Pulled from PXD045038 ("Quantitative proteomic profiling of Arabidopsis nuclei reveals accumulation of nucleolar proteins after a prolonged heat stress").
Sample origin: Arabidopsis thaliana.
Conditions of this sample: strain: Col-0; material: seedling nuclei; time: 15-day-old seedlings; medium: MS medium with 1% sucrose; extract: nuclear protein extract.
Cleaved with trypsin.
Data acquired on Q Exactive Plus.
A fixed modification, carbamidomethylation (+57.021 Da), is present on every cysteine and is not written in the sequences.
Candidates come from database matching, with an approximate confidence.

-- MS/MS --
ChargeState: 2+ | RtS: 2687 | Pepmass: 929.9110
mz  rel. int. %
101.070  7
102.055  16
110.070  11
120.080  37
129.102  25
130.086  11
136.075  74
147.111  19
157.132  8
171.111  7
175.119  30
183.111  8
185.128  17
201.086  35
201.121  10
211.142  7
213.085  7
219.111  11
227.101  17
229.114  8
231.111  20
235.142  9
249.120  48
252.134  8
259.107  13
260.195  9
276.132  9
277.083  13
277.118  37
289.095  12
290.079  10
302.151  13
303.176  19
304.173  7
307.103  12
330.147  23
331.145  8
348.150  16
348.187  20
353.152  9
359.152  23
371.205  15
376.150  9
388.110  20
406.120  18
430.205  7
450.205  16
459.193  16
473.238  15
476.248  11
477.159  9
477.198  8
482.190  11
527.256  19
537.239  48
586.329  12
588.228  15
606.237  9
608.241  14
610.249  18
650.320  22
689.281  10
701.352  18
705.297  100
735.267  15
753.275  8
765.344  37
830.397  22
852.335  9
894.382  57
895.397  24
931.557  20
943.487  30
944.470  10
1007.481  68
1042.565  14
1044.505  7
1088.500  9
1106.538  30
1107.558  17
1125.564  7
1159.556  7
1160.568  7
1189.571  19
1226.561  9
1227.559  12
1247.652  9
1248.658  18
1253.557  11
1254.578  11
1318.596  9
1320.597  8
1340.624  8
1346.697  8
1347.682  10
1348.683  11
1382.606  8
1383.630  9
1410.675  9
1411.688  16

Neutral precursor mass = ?
The m/z less the proton mass (1.00728), all multiplied by 2, is 1857.807 Da.

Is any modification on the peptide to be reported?
The answer is yes: oxidation on M6 and oxidation on M13.

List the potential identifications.
EFAEEM(ox)VLEDISM(ox)QR, probability 99%

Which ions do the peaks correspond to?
{"101.070": "immonium Q", "102.055": "a1", "120.080": "immonium F", "175.119": "y1", "249.120": "a2", "259.107": "b2-H2O", "277.118": "b2", "303.176": "y2", "330.147": "b3-H2O", "348.150": "b3", "376.150": "internal EM(ox)V", "388.110": "internal EEM(ox)-H2O", "406.120": "internal EEM(ox)", "450.205": "y3", "459.193": "b4-H2O", "473.238": "y4-CH4SO", "477.159": "internal AEEM(ox)", "477.198": "b4", "537.239": "y4", "588.228": "b5-H2O", "606.237": "b5", "650.320": "y5", "701.352": "y6-CH4SO", "735.267": "b6-H2O", "753.275": "b6", "765.344": "y6", "852.335": "b7", "894.382": "y7", "1007.481": "y8", "1106.538": "y9", "1189.571": "y10-CH4SO", "1253.557": "y10", "1382.606": "y11"}

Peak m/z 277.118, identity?
m/z 277.118 represents b2, namely the first 2 residues (EF), charge 1+.

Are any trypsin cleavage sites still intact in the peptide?
No missed sites.